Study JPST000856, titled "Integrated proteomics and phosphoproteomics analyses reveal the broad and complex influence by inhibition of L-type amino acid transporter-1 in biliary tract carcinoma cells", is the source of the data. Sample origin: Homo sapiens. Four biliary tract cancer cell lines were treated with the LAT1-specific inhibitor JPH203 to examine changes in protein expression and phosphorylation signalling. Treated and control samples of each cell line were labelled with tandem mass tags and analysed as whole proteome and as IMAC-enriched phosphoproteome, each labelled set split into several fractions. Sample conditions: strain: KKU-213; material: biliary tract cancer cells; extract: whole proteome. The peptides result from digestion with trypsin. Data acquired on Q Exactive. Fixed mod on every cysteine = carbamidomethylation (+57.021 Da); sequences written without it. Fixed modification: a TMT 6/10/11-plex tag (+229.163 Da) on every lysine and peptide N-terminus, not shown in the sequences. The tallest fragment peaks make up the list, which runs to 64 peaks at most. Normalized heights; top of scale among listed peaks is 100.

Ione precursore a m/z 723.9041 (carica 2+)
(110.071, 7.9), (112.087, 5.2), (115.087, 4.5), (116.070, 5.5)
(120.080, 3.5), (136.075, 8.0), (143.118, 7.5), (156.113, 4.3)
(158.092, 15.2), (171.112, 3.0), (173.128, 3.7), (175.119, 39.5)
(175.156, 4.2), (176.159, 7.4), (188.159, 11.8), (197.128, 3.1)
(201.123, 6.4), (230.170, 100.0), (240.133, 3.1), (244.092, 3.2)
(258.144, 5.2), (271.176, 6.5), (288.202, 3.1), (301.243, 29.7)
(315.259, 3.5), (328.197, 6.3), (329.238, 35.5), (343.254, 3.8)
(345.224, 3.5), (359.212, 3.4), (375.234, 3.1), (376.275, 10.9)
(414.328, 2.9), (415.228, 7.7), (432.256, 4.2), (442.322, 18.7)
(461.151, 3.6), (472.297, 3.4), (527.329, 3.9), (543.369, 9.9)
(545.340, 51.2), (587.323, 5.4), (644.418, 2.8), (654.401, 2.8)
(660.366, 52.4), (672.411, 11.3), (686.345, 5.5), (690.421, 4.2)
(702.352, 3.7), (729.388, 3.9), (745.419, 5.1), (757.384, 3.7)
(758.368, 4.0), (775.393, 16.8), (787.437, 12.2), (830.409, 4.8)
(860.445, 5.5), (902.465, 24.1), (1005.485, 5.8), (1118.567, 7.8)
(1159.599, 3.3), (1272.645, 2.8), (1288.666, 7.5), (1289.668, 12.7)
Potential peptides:
* VITEN(+0.98)DISGIR 99%
Chemical formula: C59[13C]4H108N15[15N]O22
Error: +0.5 ppm
Intensity explained: 77%
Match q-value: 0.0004
Protein's organism: Homo sapiens
Measured neutral mass: 1445.794 Da
Assigned peaks: 112.087 immonium R-NH3 | 143.118 internal GI-CO | 158.092 y1-NH3 | 171.112 internal GI | 173.128 internal IS-CO | 175.119 y1 | 201.123 internal IS | 230.170 cleaved tag | 240.133 internal ISG-H2O | 258.144 internal ISG | 271.176 y2-NH3 | 288.202 y2 | 301.243 a1 | 328.197 y3-NH3 | 329.238 b1 | 345.224 y3 | 414.328 a2 | 415.228 y4-NH3 | 432.256 y4 | 442.322 b2 | 461.151 internal TEN(+0.98)D | 527.329 y5-H2O | 543.369 b3 | 545.340 y5 | 644.418 a4 | 654.401 b4-H2O | 660.366 y6 | 672.411 b4 | 757.384 y7-H2O | 758.368 y7-NH3 | 775.393 y7 | 787.437 b5 | 902.465 b6 | 1005.485 y9 | 1118.567 y10 | 1159.599 b9